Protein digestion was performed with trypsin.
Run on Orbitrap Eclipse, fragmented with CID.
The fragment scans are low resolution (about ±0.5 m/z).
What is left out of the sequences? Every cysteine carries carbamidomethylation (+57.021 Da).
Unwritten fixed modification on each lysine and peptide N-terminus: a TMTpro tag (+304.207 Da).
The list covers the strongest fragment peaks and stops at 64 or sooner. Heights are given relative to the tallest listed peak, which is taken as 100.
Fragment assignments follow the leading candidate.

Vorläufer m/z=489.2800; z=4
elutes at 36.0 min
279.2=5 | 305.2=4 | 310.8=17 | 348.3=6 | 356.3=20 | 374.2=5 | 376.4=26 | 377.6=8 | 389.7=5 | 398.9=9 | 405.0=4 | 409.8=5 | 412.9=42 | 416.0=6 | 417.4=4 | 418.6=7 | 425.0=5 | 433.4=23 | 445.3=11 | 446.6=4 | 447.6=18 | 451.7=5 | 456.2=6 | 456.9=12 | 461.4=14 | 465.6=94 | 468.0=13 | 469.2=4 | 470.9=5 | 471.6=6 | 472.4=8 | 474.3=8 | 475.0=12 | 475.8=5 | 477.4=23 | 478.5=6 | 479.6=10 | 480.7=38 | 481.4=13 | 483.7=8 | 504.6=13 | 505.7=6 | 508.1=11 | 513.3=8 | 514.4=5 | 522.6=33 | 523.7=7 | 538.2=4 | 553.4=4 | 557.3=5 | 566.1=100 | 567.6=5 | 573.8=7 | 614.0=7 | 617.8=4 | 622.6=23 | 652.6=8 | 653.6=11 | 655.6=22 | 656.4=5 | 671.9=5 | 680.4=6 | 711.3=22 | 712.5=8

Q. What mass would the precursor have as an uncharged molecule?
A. It comes to 1953.091 Da, via (m/z − 1.00728) × 4.

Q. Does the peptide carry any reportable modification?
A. No modification to report.

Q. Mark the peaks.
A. 465.6 is y5(2+); 310.8 is y5(3+); 522.6 is y6(2+) +N; 566.1 is y7(2+) +S; 622.6 is y8(2+) +I; 508.1 is y10(3+) +YD; 433.4 is b1 +Q; 711.3 is b3 +YD; 412.9 is b4(2+) +I; 513.3 is b6(2+) +SN; 712.5 is b3 13C

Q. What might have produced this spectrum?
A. QYDISNPQKPR
Match probability: 0.95